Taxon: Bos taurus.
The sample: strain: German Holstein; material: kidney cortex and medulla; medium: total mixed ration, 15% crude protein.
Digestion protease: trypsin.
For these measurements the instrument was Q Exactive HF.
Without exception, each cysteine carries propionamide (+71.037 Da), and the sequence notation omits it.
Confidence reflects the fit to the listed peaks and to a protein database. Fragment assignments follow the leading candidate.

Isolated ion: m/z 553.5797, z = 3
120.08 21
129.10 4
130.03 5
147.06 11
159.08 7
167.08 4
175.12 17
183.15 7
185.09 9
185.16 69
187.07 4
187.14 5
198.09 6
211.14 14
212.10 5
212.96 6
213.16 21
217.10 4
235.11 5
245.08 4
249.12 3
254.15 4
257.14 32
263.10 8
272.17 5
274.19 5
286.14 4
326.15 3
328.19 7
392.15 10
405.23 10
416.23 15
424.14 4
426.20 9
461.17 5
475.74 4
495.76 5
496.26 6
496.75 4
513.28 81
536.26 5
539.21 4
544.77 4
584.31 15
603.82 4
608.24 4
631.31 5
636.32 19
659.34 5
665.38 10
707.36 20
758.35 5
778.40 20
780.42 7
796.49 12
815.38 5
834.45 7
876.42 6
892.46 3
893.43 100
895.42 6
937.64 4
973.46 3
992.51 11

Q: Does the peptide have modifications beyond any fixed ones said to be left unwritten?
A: Negative.

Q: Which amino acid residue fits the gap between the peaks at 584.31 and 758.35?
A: A residue mass of 174.05, that of cysteine (C) with propionamide, matches the observed gap of 174.04.

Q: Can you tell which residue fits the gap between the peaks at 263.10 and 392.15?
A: Difference 129.05, in line with glutamate (E) (residue mass 129.04).

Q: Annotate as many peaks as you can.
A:
175.12: y1 +R
272.17: y2 +P
416.23: y4 +GS
513.28: y5 +P
257.14: y5^2+
584.31: y6 +A
758.35: y7 +C
815.38: y8 +G
973.46: y10 +SA
263.10: b2 +FD
392.15: b3 +E
539.21: b4 +F
496.26: y5-NH3
235.11: a2
120.08: F immonium

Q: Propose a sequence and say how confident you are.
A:
1) FDEFFSAGCAPGSPR: confident

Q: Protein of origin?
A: Serotransferrin (TF, Q29443), residues 499 to 513.